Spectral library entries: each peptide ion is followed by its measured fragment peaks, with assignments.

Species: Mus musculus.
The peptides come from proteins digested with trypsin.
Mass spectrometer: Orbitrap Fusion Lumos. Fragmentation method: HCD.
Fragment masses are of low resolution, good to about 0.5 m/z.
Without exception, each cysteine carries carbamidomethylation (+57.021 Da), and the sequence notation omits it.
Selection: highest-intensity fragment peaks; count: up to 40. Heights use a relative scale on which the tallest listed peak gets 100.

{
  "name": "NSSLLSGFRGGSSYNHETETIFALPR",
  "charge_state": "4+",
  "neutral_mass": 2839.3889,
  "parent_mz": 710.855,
  "mz": [129.13, 157.02, 173.12, 174.07, 175.10, 202.16, 271.09, 272.13, 302.31, 384.26, 385.25, 456.32, 598.56, 603.39, 604.41, 669.46, 674.00, 695.40, 697.06, 706.80, 747.33, 776.15, 776.82, 813.89, 814.56, 851.59, 852.28, 880.77, 881.57, 903.92, 906.76, 909.72, 910.50, 912.94, 913.60, 1045.55, 1047.59, 1048.58, 1054.13, 1176.63],
  "intensity": [7, 8, 6, 18, 5, 24, 11, 9, 6, 6, 7, 8, 14, 17, 6, 8, 33, 10, 9, 21, 16, 34, 27, 56, 32, 32, 26, 100, 23, 14, 6, 27, 6, 25, 21, 5, 16, 11, 6, 5],
  "assignment": ["", "y1-H2O", "", "a2", "", "b2", "b3-H2O", "", "y5^2", "b4-H2O", "", "y4", "", "y5", "y5+i", "", "", "", "", "", "y20^3", "y21^3", "", "y22^3", "", "y23^3", "", "y24^3", "", "", "", "y25^3", "", "", "", "", "y9", "y9+i", "b20-H2O^2", "y10"]
}
ID confidence: confident

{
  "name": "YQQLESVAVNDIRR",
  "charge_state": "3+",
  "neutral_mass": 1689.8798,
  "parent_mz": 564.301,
  "mz": [136.09, 137.07, 147.14, 175.15, 181.14, 187.20, 275.19, 292.13, 293.25, 377.33, 420.34, 422.36, 438.86, 461.46, 471.89, 498.55, 504.25, 515.57, 553.12, 573.41, 579.82, 618.29, 636.35, 637.03, 680.43, 691.67, 692.47, 700.35, 701.03, 724.37, 755.76, 756.51, 781.28, 825.40, 826.45, 850.33, 868.27, 876.42, 912.43, 913.40],
  "intensity": [96, 7, 11, 10, 35, 10, 12, 35, 5, 14, 9, 8, 14, 9, 5, 6, 31, 31, 38, 20, 26, 26, 42, 28, 19, 42, 25, 92, 100, 17, 24, 27, 23, 12, 7, 5, 7, 7, 10, 5],
  "assignment": ["immonium Y", "", "", "y1", "", "", "b2-NH3", "b2", "", "", "b3", "y7^2", "", "", "y8^2", "", "", "y9^2", "", "", "y10^2", "", "y11^2", "", "", "", "", "y12^2", "", "", "", "", "", "", "", "", "", "", "", ""]
}
ID confidence: confident

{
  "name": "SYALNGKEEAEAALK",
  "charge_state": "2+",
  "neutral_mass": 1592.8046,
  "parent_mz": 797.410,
  "mz": [129.09, 136.13, 147.11, 223.09, 251.09, 260.12, 322.18, 402.21, 407.22, 580.32, 583.56, 632.75, 637.01, 668.02, 672.48, 682.01, 693.91, 765.54, 788.56, 794.42, 820.86, 826.51, 841.40, 842.48, 860.52, 876.43, 917.28, 924.49, 988.31, 1026.39, 1030.65, 1037.36, 1038.63, 1045.47, 1046.56, 1142.55, 1159.60, 1160.60, 1272.68, 1334.57],
  "intensity": [43, 19, 53, 30, 51, 40, 94, 30, 20, 42, 18, 41, 57, 19, 100, 18, 20, 46, 86, 48, 20, 23, 22, 25, 50, 19, 23, 18, 29, 23, 20, 30, 18, 48, 31, 18, 47, 33, 18, 24],
  "assignment": ["y1-H2O", "immonium Y", "y1", "a2", "b2", "y2", "b3", "y4", "a4", "y11^2", "", "", "y12^2", "b13^2", "y13^2", "", "", "", "precursor-H2O^2", "", "", "", "", "y8-H2O", "y8", "", "", "", "y9", "", "", "", "", "y10", "y10+i", "y11-NH3", "y11", "y11+i", "y12", "b13"]
}
ID confidence: confident

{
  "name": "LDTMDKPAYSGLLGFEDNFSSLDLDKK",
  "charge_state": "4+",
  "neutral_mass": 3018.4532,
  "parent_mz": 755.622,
  "mz": [120.20, 129.14, 136.16, 183.10, 201.16, 213.12, 229.15, 275.26, 330.22, 576.31, 577.26, 581.36, 590.38, 618.28, 624.24, 633.01, 705.92, 779.59, 799.52, 808.12, 809.04, 864.64, 865.51, 872.45, 897.72, 905.53, 931.41, 949.66, 950.61, 969.72, 970.61, 1026.54, 1052.50, 1158.79, 1159.75, 1179.57, 1180.52, 1181.48, 1292.57, 1293.56],
  "intensity": [6, 13, 13, 9, 16, 8, 19, 12, 9, 8, 8, 8, 7, 7, 6, 9, 12, 24, 8, 100, 26, 48, 19, 11, 10, 19, 33, 16, 13, 18, 14, 8, 7, 14, 10, 19, 12, 7, 12, 10],
  "assignment": ["immonium F", "y1-H2O", "immonium Y", "", "a2", "", "b2", "y2", "b3", "b5", "", "", "b11^2", "y5", "", "", "y12^2", "y13^2", "", "y14^2", "", "y15^2", "", "b8", "y24^3", "y8", "y25^3", "y17^2", "", "y26^3", "", "", "y9", "y21^2", "", "b11", "b11+i", "", "b12", "b12+i"]
}
ID confidence: confident

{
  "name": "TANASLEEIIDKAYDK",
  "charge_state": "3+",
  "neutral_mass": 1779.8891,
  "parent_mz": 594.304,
  "mz": [129.19, 145.10, 147.08, 159.09, 173.12, 186.09, 201.10, 221.10, 262.16, 285.06, 287.09, 299.12, 305.26, 355.11, 356.08, 357.10, 547.92, 585.82, 588.57, 612.44, 624.42, 668.72, 669.37, 712.53, 713.34, 739.37, 748.11, 796.34, 798.51, 805.07, 805.84, 832.15, 840.61, 852.46, 853.45, 901.55, 965.55, 1094.52, 1223.58, 1224.55],
  "intensity": [12, 83, 14, 16, 58, 15, 11, 14, 9, 11, 14, 10, 13, 68, 99, 22, 9, 11, 12, 12, 12, 10, 15, 47, 14, 19, 39, 15, 14, 100, 29, 11, 20, 20, 9, 10, 11, 14, 14, 9],
  "assignment": ["", "a2", "y1", "", "b2", "", "", "", "y2", "", "b3", "", "", "", "", "", "y9^2", "", "precursor-H2O^3", "y10^2", "y5", "y11^2", "", "y12^2", "", "y6", "y13^2", "y14-NH3^2 or y14-H2O^2", "", "y14^2", "", "", "y15^2", "y7", "y7+i", "", "y8", "y9", "y10", "y10+i"]
}
ID confidence: confident